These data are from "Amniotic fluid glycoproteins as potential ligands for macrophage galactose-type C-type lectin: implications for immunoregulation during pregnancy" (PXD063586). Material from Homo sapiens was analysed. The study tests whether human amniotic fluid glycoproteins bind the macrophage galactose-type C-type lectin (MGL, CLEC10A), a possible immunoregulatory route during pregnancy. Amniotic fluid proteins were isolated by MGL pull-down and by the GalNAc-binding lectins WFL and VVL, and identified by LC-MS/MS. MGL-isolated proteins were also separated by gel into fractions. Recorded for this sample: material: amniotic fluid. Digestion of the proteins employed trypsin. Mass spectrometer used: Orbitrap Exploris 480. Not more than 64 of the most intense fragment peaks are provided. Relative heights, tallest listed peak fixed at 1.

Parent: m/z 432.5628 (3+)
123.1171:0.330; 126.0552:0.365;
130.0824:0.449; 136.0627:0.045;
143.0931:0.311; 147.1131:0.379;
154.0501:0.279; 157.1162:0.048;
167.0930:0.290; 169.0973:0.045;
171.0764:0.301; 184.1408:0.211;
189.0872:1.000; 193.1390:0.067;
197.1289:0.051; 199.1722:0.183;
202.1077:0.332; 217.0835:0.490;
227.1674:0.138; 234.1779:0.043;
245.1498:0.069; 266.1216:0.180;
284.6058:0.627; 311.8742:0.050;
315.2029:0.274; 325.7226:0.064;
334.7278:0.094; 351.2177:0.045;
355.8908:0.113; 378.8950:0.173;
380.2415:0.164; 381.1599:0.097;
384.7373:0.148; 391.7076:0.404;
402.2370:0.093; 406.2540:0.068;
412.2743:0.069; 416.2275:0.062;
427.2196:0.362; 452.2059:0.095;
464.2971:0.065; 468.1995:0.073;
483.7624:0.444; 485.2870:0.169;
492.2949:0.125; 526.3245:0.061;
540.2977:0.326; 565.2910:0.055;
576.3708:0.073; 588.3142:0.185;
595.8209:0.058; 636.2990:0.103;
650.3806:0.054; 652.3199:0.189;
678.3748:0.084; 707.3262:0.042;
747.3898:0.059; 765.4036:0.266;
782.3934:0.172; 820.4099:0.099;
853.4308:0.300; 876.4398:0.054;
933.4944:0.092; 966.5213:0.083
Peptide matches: {"SEILAH(cam)WSPAK": 0.90}
PTMs: carbamidomethylation on H6
Calculated mass: 1294.6670 Da
Bonds covered: 8 of 10
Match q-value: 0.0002
Organism: Homo sapiens
Observed mass: 1294.667 Da
Interpreted peaks: 147.1131 = y1, 315.2029 = y3, 402.2370 = y4, 588.3142 = y5, 782.3934 = y6, 391.7076 = y6++, 853.4308 = y7, 427.2196 = y7++, 966.5213 = y8, 483.7624 = y8++, 540.2977 = y9++, 217.0835 = b2, 595.8209 = y10-H2O++, 876.4398 = b7-H2O, 189.0872 = a2, 452.2059 = int. AH(cam)W, 468.1995 = int. H(cam)WS, 492.2949 = int. ILAH(cam), 565.2910 = int. LAH(cam)W